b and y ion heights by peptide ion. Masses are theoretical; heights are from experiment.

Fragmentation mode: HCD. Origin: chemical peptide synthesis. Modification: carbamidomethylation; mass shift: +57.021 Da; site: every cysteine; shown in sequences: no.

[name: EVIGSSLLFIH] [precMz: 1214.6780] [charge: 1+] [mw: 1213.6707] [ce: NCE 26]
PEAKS
156.077; 14 = y1,
269.161; 9 = y2,
399.224; 2 = b4,
416.229; 45 = y3,
486.256; 4 = b5,
529.313; 33 = y4,
573.288; 8 = b6,
642.397; 10 = y5,
686.372; 34 = b7,
729.429; 12 = y6,
799.456; 61 = b8,
816.461; 6 = y7,
873.483; 22 = y8,
946.524; 100 = b9,
986.567; 14 = y9,
1059.609; 59 = b10,
1085.635; 3 = y10

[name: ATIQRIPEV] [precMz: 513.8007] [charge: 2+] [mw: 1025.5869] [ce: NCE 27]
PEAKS
118.086; 9 = y1,
173.092; 20 = b2,
247.129; 3 = y2,
285.672; 2 = b5++,
286.176; 13 = b3,
342.214; 4 = b6++,
344.182; 92 = y3,
371.216; 1 = y6++,
390.740; 9 = b7++,
414.235; 2 = b4,
427.758; 36 = y7++,
455.261; 15 = b8++,
457.266; 6 = y4,
478.282; 5 = y8++,
570.336; 22 = b5,
613.367; 28 = y5,
683.420; 100 = b6,
741.425; 64 = y6,
780.473; 1 = b7,
854.509; 46 = y7,
909.515; 18 = b8,
955.557; 2 = y8

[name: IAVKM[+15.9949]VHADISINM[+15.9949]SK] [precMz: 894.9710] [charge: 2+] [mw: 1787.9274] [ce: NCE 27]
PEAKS
147.113; 20 = y1,
185.128; 28 = b2,
234.145; 23 = y2,
284.197; 41 = b3,
381.180; 32 = y3,
412.292; 26 = b4,
495.223; 56 = y4,
559.327; 39 = b5,
658.396; 55 = b6,
695.339; 70 = y6,
704.884; 19 = b13++,
753.376; 42 = y13++,
778.402; 23 = b14++,
795.455; 40 = b7,
802.910; 30 = y14++,
808.423; 79 = y7,
821.918; 24 = b15++,
866.492; 31 = b8,
923.450; 36 = y8,
981.519; 37 = b9,
994.487; 48 = y9,
1094.603; 45 = b10,
1131.546; 100 = y10,
1230.615; 44 = y11,
1294.719; 20 = b12,
1377.650; 22 = y12

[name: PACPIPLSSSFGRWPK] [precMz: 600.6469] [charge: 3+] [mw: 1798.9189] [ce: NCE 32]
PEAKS
147.113; 13 = y1,
169.097; 37 = b2,
244.166; 14 = y2,
329.128; 57 = b3,
395.722; 3 = y6++,
426.181; 5 = b4,
439.238; 5 = y7++,
482.754; 5 = y8++,
526.270; 15 = y9++,
539.265; 37 = b5,
582.812; 3 = y10++,
631.338; 100 = y11++,
643.367; 13 = y5,
736.406; 59 = y13++,
790.436; 13 = y6,
816.422; 37 = y14++,
851.940; 23 = y15++,
877.468; 12 = y7,
964.500; 12 = y8,
1051.532; 18 = y9,
1164.616; 4 = y10,
1261.669; 30 = y11

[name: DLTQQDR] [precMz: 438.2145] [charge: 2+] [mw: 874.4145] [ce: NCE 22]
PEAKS
175.119; 9 = y1,
229.118; 40 = b2,
273.635; 3 = y4++,
290.146; 8 = y2,
324.159; 42 = y5++,
330.166; 14 = b3,
418.204; 21 = y3,
546.263; 38 = y4,
647.311; 100 = y5